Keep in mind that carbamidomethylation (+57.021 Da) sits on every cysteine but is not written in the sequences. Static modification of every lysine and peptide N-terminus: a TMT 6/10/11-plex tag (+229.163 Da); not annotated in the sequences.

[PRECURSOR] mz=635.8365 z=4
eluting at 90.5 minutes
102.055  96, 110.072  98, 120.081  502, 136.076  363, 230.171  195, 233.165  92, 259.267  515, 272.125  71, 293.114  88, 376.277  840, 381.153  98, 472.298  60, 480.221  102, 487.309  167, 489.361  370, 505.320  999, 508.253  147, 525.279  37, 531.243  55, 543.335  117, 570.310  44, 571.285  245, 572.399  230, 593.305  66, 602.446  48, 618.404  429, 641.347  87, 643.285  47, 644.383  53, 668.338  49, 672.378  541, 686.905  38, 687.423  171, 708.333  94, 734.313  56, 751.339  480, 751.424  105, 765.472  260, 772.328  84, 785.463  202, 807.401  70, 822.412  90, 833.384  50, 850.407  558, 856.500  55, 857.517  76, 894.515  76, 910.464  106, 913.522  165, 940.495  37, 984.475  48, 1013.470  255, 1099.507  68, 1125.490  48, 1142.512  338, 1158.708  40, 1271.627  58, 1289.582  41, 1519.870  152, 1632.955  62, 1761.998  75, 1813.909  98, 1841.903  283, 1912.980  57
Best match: ELAEIAGVDAEEYGLN(deam)M(ox)LK [fairly confident, 95%]
PTMs: deamidation on N16 and oxidation on M17 | Chemical formula: C106[13C]8H184N22[15N]2O38S | Theoretical neutral mass: 2539.3133 Da | Error: +1.4 ppm | Share of listed intensity explained: 32%
Fragment ions: 376.277 = y1, 489.361 = y2, 751.424 = y4, 472.298 = b2, 543.335 = b3, 672.378 = b4, 785.463 = b5, 856.500 = b6, 913.522 = b7, 572.399 = y3-CH4SO, 687.423 = y4-CH4SO, 644.383 = a4, 272.125 = internal GVD, 102.055 = imm. E, 136.076 = imm. Y, 230.171 = tag ion

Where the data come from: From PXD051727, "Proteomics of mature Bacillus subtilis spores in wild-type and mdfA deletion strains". Material from Bacillus subtilis PY79 was analysed. Recorded for this sample: strain: PY79; material: mature spores; extract: high pH reversed-phase peptide fraction; fraction: 2. Proteins were subjected to digestion with trypsin. Spectrometer: Orbitrap Fusion.